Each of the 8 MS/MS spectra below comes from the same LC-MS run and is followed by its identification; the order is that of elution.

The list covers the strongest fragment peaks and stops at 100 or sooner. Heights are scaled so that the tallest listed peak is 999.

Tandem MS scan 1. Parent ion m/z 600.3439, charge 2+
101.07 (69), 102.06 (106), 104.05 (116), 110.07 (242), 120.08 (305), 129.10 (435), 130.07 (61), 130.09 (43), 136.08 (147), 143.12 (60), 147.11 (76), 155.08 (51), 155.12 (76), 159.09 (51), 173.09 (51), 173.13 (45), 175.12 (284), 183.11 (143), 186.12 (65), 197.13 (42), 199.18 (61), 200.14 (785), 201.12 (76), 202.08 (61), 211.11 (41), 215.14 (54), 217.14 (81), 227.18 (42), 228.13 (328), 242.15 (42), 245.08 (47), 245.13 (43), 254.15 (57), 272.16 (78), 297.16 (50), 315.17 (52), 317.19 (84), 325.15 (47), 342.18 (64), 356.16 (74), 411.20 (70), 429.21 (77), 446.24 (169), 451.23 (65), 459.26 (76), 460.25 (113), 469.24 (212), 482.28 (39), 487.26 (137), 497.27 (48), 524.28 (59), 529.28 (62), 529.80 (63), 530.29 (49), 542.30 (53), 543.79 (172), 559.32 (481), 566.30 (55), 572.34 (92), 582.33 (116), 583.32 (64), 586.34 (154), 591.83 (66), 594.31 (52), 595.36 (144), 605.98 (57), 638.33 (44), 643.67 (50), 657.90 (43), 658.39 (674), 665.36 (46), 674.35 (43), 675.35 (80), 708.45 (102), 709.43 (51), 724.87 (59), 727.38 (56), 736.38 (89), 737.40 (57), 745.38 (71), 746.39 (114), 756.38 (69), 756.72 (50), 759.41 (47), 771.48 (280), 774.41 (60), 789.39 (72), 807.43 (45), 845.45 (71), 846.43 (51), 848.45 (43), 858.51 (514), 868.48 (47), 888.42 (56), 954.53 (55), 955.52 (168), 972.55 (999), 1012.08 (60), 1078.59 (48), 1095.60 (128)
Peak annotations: 175.12 y1 +R, 317.19 y3 +AA, 446.24 y4 +E, 559.32 y5 +I, 658.39 y6 +V, 771.48 y7 +L, 858.51 y8 +S, 972.55 y9 +N, 228.13 b2 +NL, 342.18 b3 +N, 429.21 b4 +S, 542.30 b5 +L, 954.53 b9, 955.52 y9-17, 211.11 b2-17, 325.15 b3-17, 411.20 b4-18, 524.28 b5-18, 200.14 a2, 591.83 precursor-17(2+), 173.13 SL-28 internal, 183.11 SL-18 internal, 201.12 SL internal, 202.08 NS internal, 297.16 LNS-18 internal, 315.17 LNS internal, 102.06 immonium E
Candidates, best first:
1. NLNSLVIEAAR (confidence 0.99)
Bonds covered: 9 of 10
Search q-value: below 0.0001
Organism: Akkermansia muciniphila

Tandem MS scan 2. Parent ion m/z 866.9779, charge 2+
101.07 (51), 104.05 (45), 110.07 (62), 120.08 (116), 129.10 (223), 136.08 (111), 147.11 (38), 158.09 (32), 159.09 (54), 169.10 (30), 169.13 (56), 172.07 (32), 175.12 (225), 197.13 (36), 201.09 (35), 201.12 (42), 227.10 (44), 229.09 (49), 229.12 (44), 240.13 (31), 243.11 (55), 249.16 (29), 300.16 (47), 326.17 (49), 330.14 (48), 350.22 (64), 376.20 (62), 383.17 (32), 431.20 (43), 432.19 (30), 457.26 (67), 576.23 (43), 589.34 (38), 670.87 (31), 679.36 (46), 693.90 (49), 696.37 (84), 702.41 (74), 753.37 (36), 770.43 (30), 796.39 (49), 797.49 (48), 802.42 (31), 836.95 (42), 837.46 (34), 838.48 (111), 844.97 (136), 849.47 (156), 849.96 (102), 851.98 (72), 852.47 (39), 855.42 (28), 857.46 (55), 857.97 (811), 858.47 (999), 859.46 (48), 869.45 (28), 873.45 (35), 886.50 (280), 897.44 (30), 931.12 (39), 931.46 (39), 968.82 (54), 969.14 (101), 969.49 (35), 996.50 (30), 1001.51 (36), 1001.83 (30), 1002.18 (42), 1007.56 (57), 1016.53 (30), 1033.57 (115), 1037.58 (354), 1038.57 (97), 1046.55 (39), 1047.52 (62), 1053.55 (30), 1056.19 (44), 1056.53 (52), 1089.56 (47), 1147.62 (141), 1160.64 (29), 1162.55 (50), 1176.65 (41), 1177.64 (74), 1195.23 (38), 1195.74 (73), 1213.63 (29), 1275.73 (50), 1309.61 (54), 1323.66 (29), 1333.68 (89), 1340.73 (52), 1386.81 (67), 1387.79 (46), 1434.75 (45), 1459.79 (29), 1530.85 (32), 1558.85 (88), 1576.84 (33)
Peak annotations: 175.12 y1 +R, 770.43 y6, 1037.58 y9 +PGI, 702.41 y12(2+) +PLR, 243.11 b2 +QN, 330.14 b3 +S, 696.37 b6 +PLR, 589.34 b11(2+), 1340.73 b12 +Y, 670.87 b12(2+), 1558.85 b14 +FA, 158.09 y1-17, 376.20 y3-17, 1176.65 y10-17, 693.90 y12-17(2+), 679.36 b6-17, 1160.64 b11-17, 101.07 a1, 1530.85 a14, 857.97 precursor-18(2+), 858.47 precursor-17(2+), 120.08 immonium F, 136.08 immonium Y
Candidates, best first:
1. QNSPLRPGITLYFAR (confidence 0.99)
Bonds covered: 7 of 14
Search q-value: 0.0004
Organism: Akkermansia muciniphila
Probably co-isolated: NGGATWNFPNGTTGLVK [z=2] - 147.11 y1, 172.07 b2, 229.09 b3, 886.50 y9, 1033.57 y10, 1333.68 y12

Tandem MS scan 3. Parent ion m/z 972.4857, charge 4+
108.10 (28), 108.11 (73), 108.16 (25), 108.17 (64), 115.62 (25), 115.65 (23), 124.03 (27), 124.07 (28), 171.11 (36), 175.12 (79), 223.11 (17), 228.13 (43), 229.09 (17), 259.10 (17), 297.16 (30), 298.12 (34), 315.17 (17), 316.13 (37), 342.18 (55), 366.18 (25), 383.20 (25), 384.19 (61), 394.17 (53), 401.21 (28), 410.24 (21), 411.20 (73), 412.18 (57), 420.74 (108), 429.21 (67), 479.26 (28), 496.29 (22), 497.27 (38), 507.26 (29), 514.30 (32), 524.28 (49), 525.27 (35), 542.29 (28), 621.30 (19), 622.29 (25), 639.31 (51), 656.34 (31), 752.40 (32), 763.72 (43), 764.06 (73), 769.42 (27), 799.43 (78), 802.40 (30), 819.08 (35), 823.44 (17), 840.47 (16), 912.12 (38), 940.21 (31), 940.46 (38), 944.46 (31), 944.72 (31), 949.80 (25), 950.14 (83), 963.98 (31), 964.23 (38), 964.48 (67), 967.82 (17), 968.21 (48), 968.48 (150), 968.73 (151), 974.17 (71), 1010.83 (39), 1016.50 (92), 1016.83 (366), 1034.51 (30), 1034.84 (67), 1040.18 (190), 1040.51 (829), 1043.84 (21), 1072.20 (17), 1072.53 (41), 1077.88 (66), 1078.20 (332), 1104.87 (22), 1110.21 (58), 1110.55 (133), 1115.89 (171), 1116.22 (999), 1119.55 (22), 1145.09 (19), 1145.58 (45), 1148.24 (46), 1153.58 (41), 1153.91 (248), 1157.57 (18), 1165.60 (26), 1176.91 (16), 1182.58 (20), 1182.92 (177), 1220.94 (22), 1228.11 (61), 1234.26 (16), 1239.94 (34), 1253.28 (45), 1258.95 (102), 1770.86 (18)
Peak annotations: 175.12 y1 +R, 420.74 y7(2+), 1770.86 y14, 963.98 y15(2+) +R, 1145.09 y18(2+) +FKS, 763.72 y18(3+), 949.80 y23(3+), 1040.18 y26(3+) +AEA, 1115.89 y28(3+) +NL, 1153.58 y29(3+) +I, 1182.58 y30(3+) +S, 171.11 b2 +IG, 228.13 b3 +G, 342.18 b4 +N, 429.21 b5 +S, 542.29 b6 +I, 656.34 b7 +N, 769.42 b8 +L, 840.47 b9 +A, 411.20 b5-18, 412.18 b5-17, 524.28 b6-18, 525.27 b6-17, 639.31 b7-17, 752.40 b8-17, 823.44 b9-17, 401.21 a5, 514.30 a6, 229.09 GGN internal, 259.10 GNS internal, 297.16 NSI-18 internal, 315.17 NSI internal, 316.13 GGNS internal, 764.06 y18(3+)+i, 964.48 y15(2+)+i, 1145.58 y18(2+)+i
Candidates, best first:
1. IGGNSINLAEANSLEDFKSRENVYFYDRAPNLNR (confidence 0.90)
Bonds covered: 14 of 33
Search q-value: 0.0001
Organism: Akkermansia muciniphila

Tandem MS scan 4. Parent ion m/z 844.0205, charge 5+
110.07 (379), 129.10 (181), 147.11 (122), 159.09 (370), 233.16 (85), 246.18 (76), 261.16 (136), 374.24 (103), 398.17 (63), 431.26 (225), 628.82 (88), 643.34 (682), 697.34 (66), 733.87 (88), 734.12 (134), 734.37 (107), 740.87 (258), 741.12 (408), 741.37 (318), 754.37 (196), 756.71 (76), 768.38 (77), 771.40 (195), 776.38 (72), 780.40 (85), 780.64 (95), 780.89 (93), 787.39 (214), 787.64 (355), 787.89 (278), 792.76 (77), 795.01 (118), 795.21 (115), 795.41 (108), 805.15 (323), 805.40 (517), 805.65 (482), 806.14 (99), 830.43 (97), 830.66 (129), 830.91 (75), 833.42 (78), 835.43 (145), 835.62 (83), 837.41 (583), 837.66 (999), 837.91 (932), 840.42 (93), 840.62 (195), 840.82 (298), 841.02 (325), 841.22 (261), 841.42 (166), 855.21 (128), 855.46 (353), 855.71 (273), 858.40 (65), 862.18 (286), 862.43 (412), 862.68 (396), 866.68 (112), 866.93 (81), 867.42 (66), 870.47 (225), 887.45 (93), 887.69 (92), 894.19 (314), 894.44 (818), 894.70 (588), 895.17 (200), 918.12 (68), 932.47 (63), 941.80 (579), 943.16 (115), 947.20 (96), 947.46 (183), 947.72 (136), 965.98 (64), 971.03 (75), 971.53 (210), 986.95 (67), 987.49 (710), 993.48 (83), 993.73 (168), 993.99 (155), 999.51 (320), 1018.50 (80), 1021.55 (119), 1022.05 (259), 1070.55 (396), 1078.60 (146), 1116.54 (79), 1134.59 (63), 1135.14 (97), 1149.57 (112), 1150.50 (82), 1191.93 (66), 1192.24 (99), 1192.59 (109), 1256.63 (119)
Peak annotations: 147.11 y1 +K, 246.18 y2 +V, 374.24 y3 +Q, 431.26 y4 +G, 643.34 y6 +PD, 771.40 y7 +Q, 870.47 y8 +V, 999.51 y9 +E, 1070.55 y10 +A, 1256.63 y11 +W, 628.82 y11(2+), 697.34 y12(2+) +H, 768.38 y14(2+) +AA, 894.44 b23(3+), 918.12 b24(3+) +A, 941.80 b25(3+) +A, 987.49 b26(3+) +H, 1191.93 b31(3+), 129.10 y1-18, 754.37 y7-17, 1116.54 y20-17(2+), 947.46 b16-17(2+), 840.42 precursor-18(5+), 840.62 precursor-17(5+), 398.17 QPDG internal, 110.07 immonium H, 159.09 immonium W, 840.82 precursor-17(5+)+i, 841.02 precursor-17(5+)+2i, 841.22 precursor-17(5+)+3i
Candidates, best first:
1. MDQDRILYRGEAFTLTGNSLRQDAAHWAEVQPDGQVK (confidence 0.90)
Bonds covered: 13 of 36
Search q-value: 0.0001
Organism: Akkermansia muciniphila

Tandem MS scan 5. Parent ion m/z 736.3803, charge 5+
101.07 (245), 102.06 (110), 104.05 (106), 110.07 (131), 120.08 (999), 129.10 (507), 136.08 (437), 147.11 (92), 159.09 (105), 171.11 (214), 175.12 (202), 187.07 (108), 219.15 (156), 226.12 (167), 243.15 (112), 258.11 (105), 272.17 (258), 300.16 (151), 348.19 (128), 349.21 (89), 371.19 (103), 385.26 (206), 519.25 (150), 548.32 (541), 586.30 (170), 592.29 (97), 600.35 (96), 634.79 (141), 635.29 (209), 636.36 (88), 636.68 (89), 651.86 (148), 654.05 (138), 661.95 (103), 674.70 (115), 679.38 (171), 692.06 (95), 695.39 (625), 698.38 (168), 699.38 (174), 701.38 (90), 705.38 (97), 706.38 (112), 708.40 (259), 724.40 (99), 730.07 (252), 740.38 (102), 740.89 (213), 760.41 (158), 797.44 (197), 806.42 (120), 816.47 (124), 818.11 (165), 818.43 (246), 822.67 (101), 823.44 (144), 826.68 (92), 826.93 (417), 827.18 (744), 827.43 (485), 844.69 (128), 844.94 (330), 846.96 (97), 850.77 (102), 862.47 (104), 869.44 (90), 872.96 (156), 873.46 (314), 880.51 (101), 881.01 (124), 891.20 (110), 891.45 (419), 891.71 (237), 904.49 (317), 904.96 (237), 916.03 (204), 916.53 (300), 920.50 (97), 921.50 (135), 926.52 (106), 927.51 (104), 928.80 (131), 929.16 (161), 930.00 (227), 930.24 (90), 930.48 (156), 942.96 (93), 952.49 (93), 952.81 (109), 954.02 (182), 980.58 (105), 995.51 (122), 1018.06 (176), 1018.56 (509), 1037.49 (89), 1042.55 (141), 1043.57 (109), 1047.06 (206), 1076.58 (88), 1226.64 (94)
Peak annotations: 175.12 y1 +R, 272.17 y2 +P, 385.26 y3 +I, 548.32 y4 +Y, 695.39 y5 +F, 348.19 y5(2+), 942.96 b15(2+), 850.77 b21(3+), 928.80 b23(3+) +YA, 952.49 b24(3+) +A, 806.42 y6-17, 219.15 a2, 101.07 immonium Q, 102.06 immonium E, 120.08 immonium F, 136.08 immonium Y, 159.09 immonium W
Candidates, best first:
1. FVNKGWNESELNRFYKAPQQLYAAQFYIPR (confidence 0.90)
Bonds covered: 9 of 29
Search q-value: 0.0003
Organism: Akkermansia muciniphila

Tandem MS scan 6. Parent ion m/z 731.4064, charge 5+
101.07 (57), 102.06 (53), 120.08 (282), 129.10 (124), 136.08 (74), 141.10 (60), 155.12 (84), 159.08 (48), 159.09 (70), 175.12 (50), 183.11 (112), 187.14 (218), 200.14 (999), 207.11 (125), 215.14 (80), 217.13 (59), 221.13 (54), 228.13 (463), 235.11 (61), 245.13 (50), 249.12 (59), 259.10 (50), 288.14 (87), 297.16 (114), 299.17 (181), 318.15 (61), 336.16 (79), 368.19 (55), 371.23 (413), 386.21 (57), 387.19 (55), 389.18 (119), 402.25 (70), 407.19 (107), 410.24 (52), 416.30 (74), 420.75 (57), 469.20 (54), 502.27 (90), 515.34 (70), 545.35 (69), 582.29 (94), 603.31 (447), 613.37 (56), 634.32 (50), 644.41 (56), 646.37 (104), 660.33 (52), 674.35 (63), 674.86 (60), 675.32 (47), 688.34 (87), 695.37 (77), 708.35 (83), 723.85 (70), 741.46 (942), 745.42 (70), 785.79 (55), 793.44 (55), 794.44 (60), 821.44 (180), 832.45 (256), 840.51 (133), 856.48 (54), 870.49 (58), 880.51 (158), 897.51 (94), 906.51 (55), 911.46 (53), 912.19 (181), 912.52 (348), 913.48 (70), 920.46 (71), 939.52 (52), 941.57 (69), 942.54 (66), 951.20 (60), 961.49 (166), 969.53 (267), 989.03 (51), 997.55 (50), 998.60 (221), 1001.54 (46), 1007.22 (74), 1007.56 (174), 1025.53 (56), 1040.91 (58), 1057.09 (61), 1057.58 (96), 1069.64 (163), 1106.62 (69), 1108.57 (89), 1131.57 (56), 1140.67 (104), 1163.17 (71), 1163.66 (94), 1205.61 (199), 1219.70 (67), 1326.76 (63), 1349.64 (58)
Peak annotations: 416.30 y3 +IRK, 545.35 y4 +E, 644.41 y5 +V, 741.46 y6 +P, 371.23 y6(2+), 941.57 y8 +TV, 998.60 y9 +G, 1069.64 y10 +A, 1140.67 y11 +A, 1326.76 y12 +W, 870.49 y16(2+), 1057.09 y19(2+) +NMK, 1106.62 y20(2+) +V, 1163.17 y21(2+) +L, 1219.70 y22(2+) +L, 912.19 y25(3+) +PAQ, 969.53 y27(3+) +GD, 1007.22 y28(3+) +I, 1040.91 y29(3+) +T, 228.13 b2 +NI, 299.17 b3 +A, 386.21 b4 +S, 634.32 b6 +FT, 129.10 y1-18, 368.19 b4-18, 200.14 a2, 159.08 AS internal, 187.14 TI-28 internal, 207.11 SF-28 internal, 215.14 TI internal, 221.13 FT-28 internal, 235.11 SF internal, 249.12 FT internal, 297.16 PAQ internal, 318.15 SFT-18 internal, 336.16 SFT internal, 387.19 TIGD internal, 407.19 ASFT internal, 410.24 PAQL internal, 101.07 immonium Q, 102.06 immonium E, 120.08 immonium F, 159.09 immonium W, 912.52 y25(3+)+i, 1007.56 y28(3+)+i
Candidates, best first:
1. NIASFTIGDPAQLLVNMKEKGVWAAGTVPVEIRK (confidence 0.99)
Bonds covered: 21 of 33
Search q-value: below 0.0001
Organism: Akkermansia muciniphila
Probably co-isolated: SGNPFEWMLVQR [z=2] - 175.12 y1, 259.10 b3, 402.25 y3, 646.37 y5, 832.45 y6, 961.49 y7, 1108.57 y8, 1205.61 y9

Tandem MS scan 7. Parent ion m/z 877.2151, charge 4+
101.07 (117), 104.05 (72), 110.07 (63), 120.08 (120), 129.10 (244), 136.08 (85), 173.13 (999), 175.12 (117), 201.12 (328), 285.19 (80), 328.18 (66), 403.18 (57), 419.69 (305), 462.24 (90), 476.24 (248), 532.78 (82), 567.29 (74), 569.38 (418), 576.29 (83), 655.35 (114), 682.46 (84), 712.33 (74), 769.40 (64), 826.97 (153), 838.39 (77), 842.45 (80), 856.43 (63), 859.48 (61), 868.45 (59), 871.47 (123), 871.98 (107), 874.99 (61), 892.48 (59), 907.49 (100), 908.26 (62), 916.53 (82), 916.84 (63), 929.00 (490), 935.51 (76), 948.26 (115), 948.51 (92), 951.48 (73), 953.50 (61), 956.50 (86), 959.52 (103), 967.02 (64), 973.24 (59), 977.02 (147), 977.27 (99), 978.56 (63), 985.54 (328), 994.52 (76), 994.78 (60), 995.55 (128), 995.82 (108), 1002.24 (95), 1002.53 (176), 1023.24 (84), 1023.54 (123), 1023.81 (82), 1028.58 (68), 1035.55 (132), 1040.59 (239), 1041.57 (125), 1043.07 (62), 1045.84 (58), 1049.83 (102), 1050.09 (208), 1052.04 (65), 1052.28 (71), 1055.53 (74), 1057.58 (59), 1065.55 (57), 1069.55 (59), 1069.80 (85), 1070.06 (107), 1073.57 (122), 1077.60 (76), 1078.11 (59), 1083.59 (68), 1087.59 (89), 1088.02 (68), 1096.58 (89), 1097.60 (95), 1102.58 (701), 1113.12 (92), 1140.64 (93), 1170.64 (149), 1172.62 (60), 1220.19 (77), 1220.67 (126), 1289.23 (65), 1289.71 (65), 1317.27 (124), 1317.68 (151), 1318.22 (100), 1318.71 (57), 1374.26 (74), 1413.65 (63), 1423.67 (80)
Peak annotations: 175.12 y1 +R, 569.38 y5, 285.19 y5(2+), 682.46 y6 +L, 826.97 y15(2+), 929.00 y17(2+) +CT, 985.54 y18(2+) +L, 1077.60 y20(2+) +AL, 1113.12 y21(2+) +A, 1170.64 y22(2+) +D, 1220.19 y23(2+) +V, 859.48 y24(3+) +H, 1073.57 y30(3+), 1102.58 y31(3+) +S, 201.12 b2 +TV, 403.18 b4 +SD, 1423.67 b14, 712.33 b14(2+), 977.02 y18-17(2+), 173.13 a2, 110.07 immonium H
Candidates, best first:
1. TVSDVEELGHVDAALLCTPTRSVEETALPLLAR (confidence 0.90)
Bonds covered: 15 of 32
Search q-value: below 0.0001
Organism: Akkermansia muciniphila

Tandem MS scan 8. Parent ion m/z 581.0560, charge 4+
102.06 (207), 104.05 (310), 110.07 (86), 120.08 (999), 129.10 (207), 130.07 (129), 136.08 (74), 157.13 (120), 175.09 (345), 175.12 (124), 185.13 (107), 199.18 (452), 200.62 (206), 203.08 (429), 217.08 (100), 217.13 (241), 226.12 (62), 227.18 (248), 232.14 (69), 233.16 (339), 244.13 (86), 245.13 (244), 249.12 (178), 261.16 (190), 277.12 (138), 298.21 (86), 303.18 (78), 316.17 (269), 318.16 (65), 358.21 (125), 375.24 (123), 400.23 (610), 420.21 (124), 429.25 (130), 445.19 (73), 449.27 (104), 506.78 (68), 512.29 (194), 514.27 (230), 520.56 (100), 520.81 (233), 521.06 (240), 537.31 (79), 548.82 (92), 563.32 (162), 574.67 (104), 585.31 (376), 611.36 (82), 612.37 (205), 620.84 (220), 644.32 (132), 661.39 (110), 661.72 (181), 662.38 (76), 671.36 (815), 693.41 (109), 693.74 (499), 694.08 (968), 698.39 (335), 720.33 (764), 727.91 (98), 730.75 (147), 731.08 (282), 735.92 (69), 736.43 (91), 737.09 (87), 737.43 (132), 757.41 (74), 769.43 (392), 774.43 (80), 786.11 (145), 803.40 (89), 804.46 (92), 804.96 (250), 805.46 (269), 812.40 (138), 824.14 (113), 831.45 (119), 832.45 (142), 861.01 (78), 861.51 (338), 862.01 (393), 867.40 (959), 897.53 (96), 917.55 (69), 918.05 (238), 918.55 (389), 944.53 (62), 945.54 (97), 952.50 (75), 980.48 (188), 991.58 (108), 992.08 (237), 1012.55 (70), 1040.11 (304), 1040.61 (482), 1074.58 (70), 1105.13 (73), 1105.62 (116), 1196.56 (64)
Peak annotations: 175.12 y1 +R, 232.14 y2 +G, 303.18 y3 +A, 400.23 y4 +P, 200.62 y4(2+), 514.27 y5 +N, 585.31 y6 +A, 698.39 y7 +I, 769.43 y8 +A, 897.53 y9 +K, 449.27 y9(2+), 1012.55 y10 +D, 506.78 y10(2+), 563.32 y11(2+) +L, 620.84 y12(2+) +D, 671.36 y13(2+) +T, 727.91 y14(2+) +I, 720.33 b6, 867.40 b7 +F, 980.48 b8 +I, 1196.56 b10 +TD, 812.40 b14(2+), 249.12 y5-17(2+), 803.40 b14-18(2+), 226.12 PAG internal, 445.19 TDLD internal, 120.08 immonium F, 136.08 immonium Y
Candidates, best first:
1. YRDLGDFITDLDKAIANPAGR (confidence 0.99)
Bonds covered: 15 of 20
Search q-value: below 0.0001
Organism: Akkermansia muciniphila
Probably co-isolated: MALILFEPFIIHRLKELGYVHTVR [z=5] - 203.08 b2, 316.17 b3, 375.24 y3, 429.25 b4, 512.29 y4, 611.36 y5, 831.45 y7, 944.53 y8

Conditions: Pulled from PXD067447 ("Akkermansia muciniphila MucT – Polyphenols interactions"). Derived from Akkermansia muciniphila ATCC BAA-835. Sample details: strain: MucT (ATCC BAA-835); material: cells; medium: basal medium; treatment: vehicle control; time: 12 h. Enzyme used for proteolysis: trypsin. Note that the data were acquired on Orbitrap Exploris 480 with HCD fragmentation.